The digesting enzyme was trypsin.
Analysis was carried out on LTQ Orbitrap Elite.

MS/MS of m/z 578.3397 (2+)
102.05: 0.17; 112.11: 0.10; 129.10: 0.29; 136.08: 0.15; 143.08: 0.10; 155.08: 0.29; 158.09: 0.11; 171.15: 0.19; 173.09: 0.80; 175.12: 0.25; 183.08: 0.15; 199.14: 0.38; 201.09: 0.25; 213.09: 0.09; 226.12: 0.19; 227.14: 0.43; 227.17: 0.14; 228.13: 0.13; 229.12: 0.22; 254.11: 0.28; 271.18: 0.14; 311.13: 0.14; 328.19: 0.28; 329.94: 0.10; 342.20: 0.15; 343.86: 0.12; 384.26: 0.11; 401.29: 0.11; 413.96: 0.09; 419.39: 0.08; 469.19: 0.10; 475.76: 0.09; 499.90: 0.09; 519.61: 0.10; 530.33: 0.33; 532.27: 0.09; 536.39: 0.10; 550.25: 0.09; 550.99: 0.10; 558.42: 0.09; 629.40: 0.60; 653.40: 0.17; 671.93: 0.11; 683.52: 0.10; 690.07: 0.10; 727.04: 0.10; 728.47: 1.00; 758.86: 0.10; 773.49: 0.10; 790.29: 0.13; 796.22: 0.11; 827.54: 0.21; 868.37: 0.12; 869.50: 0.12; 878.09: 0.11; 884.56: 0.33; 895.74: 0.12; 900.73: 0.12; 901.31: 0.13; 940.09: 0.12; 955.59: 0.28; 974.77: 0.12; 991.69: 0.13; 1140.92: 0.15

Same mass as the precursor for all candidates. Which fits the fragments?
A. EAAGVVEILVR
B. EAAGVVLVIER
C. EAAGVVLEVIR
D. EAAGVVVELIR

It is D, EAAGVVVELIR.

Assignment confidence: high, 99%
Peaks accounted for: 102.05: a1; 143.08: internal AA; 158.09: y1-17; 171.15: internal VV-28; 173.09: a2; 175.12: y1; 183.08: b2-18; 199.14: internal VV; 201.09: b2; 227.17: internal LI; 228.13: internal AGV; 229.12: internal VE; 254.11: b3-18; 271.18: y2-17; 311.13: b4-18; 328.19: internal VVE; 342.20: internal VEL; 384.26: y3-17; 401.29: y3; 530.33: y4; 629.40: y5; 728.47: y6; 827.54: y7; 884.56: y8; 955.59: y9